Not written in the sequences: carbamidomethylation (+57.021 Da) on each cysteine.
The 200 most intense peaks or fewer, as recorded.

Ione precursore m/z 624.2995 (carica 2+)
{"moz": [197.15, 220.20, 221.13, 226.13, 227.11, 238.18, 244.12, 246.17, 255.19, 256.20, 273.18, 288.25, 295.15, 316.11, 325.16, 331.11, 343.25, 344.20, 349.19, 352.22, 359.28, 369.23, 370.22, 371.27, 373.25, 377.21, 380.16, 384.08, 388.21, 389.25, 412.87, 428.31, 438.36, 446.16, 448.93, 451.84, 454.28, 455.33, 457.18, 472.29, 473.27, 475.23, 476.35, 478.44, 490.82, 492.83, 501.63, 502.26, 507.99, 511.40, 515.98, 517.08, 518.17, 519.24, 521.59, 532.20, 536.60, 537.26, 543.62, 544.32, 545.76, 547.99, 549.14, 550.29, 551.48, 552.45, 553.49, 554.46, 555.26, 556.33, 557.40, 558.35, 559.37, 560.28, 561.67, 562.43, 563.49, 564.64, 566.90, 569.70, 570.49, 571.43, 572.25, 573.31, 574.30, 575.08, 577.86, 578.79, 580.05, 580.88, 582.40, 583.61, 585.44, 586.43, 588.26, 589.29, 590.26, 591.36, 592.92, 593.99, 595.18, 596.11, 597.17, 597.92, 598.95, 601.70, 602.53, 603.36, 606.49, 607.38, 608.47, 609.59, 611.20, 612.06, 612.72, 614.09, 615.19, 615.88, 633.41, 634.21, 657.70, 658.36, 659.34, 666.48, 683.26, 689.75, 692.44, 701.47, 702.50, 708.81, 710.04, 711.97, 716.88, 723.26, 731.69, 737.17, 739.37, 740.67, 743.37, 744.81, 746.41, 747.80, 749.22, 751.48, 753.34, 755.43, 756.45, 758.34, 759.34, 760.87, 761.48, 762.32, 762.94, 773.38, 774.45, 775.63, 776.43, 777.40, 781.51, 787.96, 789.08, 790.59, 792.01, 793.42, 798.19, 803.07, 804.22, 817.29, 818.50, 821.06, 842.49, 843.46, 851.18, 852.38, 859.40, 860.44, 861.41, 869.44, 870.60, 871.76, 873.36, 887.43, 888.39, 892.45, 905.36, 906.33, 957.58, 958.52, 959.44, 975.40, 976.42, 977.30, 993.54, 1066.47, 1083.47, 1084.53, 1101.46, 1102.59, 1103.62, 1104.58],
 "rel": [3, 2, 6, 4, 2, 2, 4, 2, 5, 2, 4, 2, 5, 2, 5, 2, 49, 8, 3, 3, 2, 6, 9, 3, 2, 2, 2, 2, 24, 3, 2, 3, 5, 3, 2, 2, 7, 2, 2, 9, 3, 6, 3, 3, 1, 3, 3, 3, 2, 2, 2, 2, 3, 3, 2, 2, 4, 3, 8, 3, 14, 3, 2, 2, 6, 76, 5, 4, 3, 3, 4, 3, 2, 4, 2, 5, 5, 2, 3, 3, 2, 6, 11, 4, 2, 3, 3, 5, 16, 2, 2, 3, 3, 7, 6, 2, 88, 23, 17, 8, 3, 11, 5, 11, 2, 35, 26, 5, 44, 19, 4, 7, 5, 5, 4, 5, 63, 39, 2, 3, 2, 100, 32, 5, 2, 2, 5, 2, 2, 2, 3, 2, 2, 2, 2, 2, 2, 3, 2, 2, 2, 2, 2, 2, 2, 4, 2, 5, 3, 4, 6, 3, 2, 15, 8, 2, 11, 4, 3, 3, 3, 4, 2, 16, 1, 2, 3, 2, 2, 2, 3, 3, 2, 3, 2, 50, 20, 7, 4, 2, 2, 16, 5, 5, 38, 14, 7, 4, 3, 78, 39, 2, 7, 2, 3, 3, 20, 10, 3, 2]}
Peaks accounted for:
246.17  y2
255.19  b3-H2O
273.18  b3
343.25  y3
370.22  b4-H2O
388.21  b4
389.25  b4 M+1
454.28  y4-H2O
455.33  y4-H2O M+1
472.29  y4
473.27  y4 M+1
475.23  b5
476.35  b5 M+1
552.45  y9^2
572.25  b6-H2O
590.26  b6
591.36  b6 M+1
596.11  y10^2
615.19  precursor-H2O^2
658.36  y5
659.34  y5 M+1
758.34  b7-H2O
773.38  y6
774.45  y6 M+1
776.43  b7
777.40  b7 M+1
860.44  y7
861.41  y7 M+1
887.43  b8-H2O
905.36  b8
906.33  b8 M+1
975.40  y8
976.42  y8 M+1
1083.47  b10-H2O
1101.46  b10
1102.59  b10 M+1
Call: GSKDSDWEPVK (prob. 0.99)
PTMs: none; Calculated mass: 1246.5830 Da; Mass error: +1.2 ppm; Explained intensity: 55%; Backbone bonds with an ion: 10 of 10; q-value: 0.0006; Residues whose order the peaks leave open: none

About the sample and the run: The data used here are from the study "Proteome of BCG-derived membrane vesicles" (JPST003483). The analysed material came from Mycobacterium tuberculosis variant bovis BCG. Recorded for this sample: strain: BCG; material: membrane vesicles; extract: SDS-PAGE in-gel tryptic digest. Protease used: trypsin. Instrument: LTQ Orbitrap Velos Pro. Fragments were measured at unit resolution, so match them within 0.5 m/z.